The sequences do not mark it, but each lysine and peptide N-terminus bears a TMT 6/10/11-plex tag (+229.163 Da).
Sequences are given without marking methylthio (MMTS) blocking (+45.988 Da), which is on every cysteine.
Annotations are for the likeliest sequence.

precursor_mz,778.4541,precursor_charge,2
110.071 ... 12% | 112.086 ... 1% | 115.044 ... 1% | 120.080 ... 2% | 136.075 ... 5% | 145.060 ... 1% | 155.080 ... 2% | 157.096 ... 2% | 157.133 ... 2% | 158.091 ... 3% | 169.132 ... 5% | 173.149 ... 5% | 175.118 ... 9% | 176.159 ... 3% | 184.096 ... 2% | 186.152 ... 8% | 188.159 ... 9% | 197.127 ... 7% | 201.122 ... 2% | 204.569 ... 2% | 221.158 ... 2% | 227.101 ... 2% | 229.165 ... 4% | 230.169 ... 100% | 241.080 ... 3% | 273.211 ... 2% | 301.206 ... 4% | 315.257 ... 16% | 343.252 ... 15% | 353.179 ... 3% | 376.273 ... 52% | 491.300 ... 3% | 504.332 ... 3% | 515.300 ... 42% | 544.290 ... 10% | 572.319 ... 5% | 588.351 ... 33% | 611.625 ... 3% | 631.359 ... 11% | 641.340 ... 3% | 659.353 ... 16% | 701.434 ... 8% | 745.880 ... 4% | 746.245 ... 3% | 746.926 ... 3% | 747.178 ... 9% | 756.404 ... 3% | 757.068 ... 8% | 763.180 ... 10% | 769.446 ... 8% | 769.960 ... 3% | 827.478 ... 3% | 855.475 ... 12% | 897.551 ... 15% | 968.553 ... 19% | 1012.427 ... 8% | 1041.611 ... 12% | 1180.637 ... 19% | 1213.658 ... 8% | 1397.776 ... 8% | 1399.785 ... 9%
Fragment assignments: y1 +K 376.27; y2 +D 491.30; y3 +P 588.35; y4 +L 701.43; y6 +PV 897.55; y8 +GS 1041.61; y10 +GD 1213.66; b1 +I 343.25; b3 +GD 515.30; b4 +G 572.32; b5 +S 659.35; b6 +P 756.40; b7 +V 855.48; b8 +L 968.55; b10 +PD 1180.64; b5-H2O 641.34; a1 315.26; a5 631.36; a7 827.48; parent-H2O²⁺ 769.45; int(GS) 145.06; int(PV-CO) 169.13; int(PV) 197.13; whole tag 230.17
Candidate: IGDGSPVLPDK
Probability: 0.99
PTMs: only the fixed ones
Elemental formula: C64[13C]8H120N14[15N]2O21
Error: -5.6 ppm
Organism: Rattus norvegicus
Precursor neutral mass: 1554.894 Da

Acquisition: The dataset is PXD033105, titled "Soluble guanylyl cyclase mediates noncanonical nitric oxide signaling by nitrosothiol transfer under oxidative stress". Species in the dataset: Mus musculus and Rattus norvegicus. The digestion used trypsin. The mass spectrometer used for acquisition was Q Exactive HF.